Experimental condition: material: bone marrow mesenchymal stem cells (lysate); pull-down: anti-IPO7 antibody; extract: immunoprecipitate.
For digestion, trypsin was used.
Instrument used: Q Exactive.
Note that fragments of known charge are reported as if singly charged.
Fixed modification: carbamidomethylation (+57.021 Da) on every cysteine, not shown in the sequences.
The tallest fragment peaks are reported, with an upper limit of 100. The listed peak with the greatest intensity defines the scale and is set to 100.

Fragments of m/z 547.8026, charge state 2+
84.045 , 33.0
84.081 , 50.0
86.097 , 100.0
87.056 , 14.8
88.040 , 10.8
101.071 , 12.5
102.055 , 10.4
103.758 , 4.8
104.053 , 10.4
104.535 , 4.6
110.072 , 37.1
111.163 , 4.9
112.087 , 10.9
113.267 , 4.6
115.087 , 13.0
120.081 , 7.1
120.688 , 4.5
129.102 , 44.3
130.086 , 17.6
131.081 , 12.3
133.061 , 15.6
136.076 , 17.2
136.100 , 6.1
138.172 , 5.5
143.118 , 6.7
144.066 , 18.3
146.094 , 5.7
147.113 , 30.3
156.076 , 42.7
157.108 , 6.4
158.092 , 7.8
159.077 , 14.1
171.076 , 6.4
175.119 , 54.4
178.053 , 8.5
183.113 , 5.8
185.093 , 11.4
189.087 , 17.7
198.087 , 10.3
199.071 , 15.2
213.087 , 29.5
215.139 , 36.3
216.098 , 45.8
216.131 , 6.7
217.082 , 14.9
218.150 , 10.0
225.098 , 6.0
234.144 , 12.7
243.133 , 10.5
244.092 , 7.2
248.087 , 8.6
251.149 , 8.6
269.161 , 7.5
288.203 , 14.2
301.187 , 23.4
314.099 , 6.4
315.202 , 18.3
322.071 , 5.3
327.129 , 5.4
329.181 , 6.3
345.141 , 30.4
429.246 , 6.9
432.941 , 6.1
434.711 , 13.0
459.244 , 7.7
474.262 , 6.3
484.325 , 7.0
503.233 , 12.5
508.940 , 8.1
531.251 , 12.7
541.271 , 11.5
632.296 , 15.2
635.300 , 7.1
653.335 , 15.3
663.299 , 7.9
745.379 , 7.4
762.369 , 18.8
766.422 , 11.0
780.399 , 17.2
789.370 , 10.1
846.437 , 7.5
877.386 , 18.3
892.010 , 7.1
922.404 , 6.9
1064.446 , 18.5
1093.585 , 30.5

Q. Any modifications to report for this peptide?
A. None.

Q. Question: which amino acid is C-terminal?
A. K = lysine.

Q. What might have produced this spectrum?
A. TGGILHSNPAK
Reliability: confident, 99%

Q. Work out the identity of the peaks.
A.
imm. K-NH3 84.081
imm. L/I 86.097
imm. N 87.056
imm. H 110.072
y1-H2O 129.102
y1-NH3 130.086
a2 131.081
y1 147.113
b2 159.077
b3-H2O 198.087
b3 216.098
y2 218.150
a4 301.187
y3 315.202
b4 329.181
y4 429.246
y6 653.335
y7 766.422
b8 780.399

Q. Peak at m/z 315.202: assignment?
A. It is y3 at m/z 315.202: the last 3 residues (PAK), charge 1+.

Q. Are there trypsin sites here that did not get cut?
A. Count: 0.